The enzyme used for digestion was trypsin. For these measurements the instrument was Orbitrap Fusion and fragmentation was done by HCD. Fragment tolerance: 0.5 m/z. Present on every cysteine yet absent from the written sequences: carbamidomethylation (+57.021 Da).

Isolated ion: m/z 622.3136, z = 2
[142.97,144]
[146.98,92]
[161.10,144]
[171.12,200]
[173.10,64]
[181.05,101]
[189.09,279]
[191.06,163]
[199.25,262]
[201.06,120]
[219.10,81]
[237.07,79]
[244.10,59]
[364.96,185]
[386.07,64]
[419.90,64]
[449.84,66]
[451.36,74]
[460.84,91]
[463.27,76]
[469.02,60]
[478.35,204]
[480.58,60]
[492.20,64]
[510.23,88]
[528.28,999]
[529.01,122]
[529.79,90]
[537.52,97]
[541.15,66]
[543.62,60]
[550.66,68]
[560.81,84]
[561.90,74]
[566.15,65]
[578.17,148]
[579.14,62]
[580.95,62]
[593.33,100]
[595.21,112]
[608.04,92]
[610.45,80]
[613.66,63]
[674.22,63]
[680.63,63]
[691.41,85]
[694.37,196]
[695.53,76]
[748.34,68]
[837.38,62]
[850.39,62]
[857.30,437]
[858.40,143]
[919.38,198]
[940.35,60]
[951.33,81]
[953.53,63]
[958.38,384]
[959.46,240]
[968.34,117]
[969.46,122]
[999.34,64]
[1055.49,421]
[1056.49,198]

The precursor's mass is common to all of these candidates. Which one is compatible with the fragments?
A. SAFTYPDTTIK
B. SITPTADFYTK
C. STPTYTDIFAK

STPTYTDIFAK, option C.

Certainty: 99%
Annotation:
* 528.28 = y9^2
* 857.30 = y7
* 1055.49 = y9
* 958.38 = y8
* 189.09 = b2
* 959.46 = y8 isotope
* 478.35 = y4
* 171.12 = b2-H2O
* 1056.49 = y9 isotope
* 694.37 = y6
* 161.10 = a2
* 858.40 = y7 isotope
* 201.06 = y2-NH3
* 593.33 = y5
* 146.98 = y1
* 695.53 = y6 isotope
* 748.34 = b7-H2O